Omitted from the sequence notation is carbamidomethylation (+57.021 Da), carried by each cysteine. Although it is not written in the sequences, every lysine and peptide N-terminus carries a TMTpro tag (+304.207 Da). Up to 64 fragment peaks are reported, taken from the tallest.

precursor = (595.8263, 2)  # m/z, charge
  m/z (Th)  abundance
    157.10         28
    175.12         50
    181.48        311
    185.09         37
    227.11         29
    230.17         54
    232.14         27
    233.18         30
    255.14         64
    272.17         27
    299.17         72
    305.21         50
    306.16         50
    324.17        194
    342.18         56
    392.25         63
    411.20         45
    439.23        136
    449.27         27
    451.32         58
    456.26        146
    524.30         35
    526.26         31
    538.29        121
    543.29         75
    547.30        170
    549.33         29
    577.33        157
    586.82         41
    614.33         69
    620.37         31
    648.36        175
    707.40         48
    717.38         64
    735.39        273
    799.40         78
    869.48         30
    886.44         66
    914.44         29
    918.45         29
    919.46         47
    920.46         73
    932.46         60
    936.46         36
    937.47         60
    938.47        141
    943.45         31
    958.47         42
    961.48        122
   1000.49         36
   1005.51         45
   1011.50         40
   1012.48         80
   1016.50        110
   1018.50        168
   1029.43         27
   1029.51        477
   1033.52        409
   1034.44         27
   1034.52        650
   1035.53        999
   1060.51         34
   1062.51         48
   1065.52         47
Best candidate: SGQASPSRP [high, 99%]
Formula: C43[13C]7H84N14[15N]2O17 | Calculated monoisotopic mass: 1189.6376 Da | Explained intensity: 25% | Bonds covered: 7 of 8 | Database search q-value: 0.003
Identified fragments:
255.14	y2-NH3
272.17	y2
305.21	whole tag
342.18	y3-NH3
392.25	b1
439.23	y4-NH3
449.27	b2
456.26	y4
526.26	y5-NH3
538.29	b8^2+
543.29	y5
549.33	a3
577.33	b3
586.82	p-H2O^2+
614.33	y6
620.37	a4
648.36	b4
707.40	a5
717.38	b5-H2O
735.39	b5
799.40	y8

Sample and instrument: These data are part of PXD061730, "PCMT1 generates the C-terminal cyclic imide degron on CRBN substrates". Species in the dataset: Homo sapiens and Mus musculus. Urea lysis, reduction and alkylation, methanol-chloroform precipitation, Lys-C/trypsin digestion, TMTpro 16-plex labelling, high-pH reverse-phase fractionation into 20 pooled fractions, LC-MS/MS on an Orbitrap Eclipse. Sample details: run type: fraction series; material: hippocampus; tmt channels: wild type and Crbn knockout mice (4 each); fraction: 4. The protease used was trypsin. Spectra were recorded on Orbitrap Eclipse using HCD fragmentation.